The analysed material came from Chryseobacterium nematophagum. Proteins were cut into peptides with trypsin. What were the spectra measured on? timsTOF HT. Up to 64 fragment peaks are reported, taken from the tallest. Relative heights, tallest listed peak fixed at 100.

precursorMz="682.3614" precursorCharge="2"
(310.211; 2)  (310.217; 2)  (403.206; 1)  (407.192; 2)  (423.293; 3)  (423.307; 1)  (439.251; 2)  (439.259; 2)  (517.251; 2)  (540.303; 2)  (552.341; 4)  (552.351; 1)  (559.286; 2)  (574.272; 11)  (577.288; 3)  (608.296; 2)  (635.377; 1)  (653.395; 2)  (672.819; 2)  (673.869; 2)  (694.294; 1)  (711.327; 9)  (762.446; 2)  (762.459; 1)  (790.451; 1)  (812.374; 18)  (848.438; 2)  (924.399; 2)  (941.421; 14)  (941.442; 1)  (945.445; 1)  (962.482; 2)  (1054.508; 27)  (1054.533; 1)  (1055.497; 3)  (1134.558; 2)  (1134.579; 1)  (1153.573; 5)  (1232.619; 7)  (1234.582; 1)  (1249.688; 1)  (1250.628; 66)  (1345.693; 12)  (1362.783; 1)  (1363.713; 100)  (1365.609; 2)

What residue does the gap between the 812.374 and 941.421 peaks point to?
A residue mass of 129.043, that of glutamate (E), matches the observed gap of 129.047.

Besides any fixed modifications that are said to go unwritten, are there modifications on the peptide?
None.

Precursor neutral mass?
Mass (neutral) 1362.708 Da, computed as (m/z − 1.00728) × 2.

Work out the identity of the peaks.
y3 403.21
y4 517.25
y5 574.27
y6 711.33
y7 812.37
y8 941.42
y9 1054.51
y10 1153.57
y10^2 577.29
y11 1250.63
b3 310.21
b4 423.29
b5 552.34
b6 653.40
b7 790.45
y6-17 694.29
y8-17 924.40
y11-18 1232.62
b6-18 635.38
precursor 1363.71
internal PVLE 439.26
internal PVLET 540.30

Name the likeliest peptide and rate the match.
IPVLETHGNNNR, very strong

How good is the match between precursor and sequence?
The theoretical value, m/z 682.3575, yields a relative error of +5.7 ppm.